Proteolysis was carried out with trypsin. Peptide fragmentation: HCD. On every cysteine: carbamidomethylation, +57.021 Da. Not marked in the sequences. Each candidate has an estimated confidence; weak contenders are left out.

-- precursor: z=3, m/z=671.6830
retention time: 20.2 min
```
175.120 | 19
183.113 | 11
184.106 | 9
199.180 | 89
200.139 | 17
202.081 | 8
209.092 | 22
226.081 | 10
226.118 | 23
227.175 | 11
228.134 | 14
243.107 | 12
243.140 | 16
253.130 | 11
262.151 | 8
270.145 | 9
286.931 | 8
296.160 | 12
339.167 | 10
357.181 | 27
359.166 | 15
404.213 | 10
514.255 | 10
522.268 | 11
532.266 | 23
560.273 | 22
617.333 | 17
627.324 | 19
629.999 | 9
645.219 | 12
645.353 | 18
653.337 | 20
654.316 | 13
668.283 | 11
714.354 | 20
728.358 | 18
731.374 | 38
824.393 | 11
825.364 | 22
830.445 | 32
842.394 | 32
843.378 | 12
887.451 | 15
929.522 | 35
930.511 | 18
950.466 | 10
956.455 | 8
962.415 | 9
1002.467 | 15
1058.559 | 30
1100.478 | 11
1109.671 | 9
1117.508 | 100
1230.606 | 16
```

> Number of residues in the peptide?
A total of 17 residues.

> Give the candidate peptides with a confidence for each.
NKNIEENIEVVNNNNKK [0.99]

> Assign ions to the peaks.
* 226.118 = b2-NH3
* 357.181 = b3
* 617.333 = y5
* 714.354 = y6-NH3
* 728.358 = b6
* 731.374 = y6
* 824.393 = b7-H2O
* 825.364 = b7-NH3
* 830.445 = y7
* 842.394 = b7
* 929.522 = y8
* 1058.559 = y9
Apparently also in the isolation window: IIDDNQLQQEK (2+), giving b2 227.175, y3 404.213, y4 532.266, y5 645.353, y7 887.451, y9 1117.508